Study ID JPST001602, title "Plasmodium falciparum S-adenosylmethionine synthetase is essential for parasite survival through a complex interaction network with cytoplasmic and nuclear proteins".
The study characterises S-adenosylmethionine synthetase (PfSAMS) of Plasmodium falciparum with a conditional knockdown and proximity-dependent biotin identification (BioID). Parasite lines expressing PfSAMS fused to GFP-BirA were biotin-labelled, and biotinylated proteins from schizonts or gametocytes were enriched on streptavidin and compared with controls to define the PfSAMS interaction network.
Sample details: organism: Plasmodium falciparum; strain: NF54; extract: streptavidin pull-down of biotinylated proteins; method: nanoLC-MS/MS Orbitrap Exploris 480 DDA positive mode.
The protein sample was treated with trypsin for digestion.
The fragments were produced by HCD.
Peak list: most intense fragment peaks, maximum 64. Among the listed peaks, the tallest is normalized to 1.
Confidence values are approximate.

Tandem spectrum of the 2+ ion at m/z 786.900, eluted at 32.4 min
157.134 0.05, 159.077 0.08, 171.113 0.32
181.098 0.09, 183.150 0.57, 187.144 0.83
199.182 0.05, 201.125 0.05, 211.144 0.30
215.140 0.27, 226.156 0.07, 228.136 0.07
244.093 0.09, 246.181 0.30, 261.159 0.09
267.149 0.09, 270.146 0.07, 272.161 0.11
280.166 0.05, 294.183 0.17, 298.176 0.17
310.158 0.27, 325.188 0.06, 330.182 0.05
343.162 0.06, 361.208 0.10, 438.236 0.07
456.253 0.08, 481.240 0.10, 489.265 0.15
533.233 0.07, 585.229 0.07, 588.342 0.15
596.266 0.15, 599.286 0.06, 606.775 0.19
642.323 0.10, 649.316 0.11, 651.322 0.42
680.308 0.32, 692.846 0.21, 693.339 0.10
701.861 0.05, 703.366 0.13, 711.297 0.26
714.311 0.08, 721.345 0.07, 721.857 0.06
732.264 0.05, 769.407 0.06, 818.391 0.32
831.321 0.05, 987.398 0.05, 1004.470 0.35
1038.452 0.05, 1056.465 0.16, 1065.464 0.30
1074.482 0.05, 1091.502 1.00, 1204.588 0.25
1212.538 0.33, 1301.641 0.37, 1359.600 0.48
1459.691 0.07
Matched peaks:
246.181: y2 +VK
361.208: y3 +D
489.265: y4 +Q
588.342: y5 +V
703.366: y6 +D
818.391: y7 +D
1004.470: y8 +W
1091.502: y9 +S
1204.588: y10 +L
1301.641: y11 +P
651.322: y11²⁺
171.113: b2 +IG
272.161: b3 +T
1074.482: y9-NH3
642.323: y11-H2O²⁺
692.846: y12-H2O²⁺
693.339: y12-NH3²⁺
159.077: internal-GT
183.150: internal-PL-CO
201.125: internal-LS
211.144: internal-PL
228.136: internal-VQ
244.093: internal-QD
280.166: internal-PLS-H2O
298.176: internal-PLS
343.162: internal-DVQ
599.286: internal-PLSWD
714.311: internal-PLSWDD
Possible identities:
  IGTPLSWDDVQDVK (0.99)
Modified residues: none; Calculated monoisotopic mass: 1571.7831 Da; Intensity explained: 53%; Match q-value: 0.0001; Order taken from the database: I1-G2, V13-K14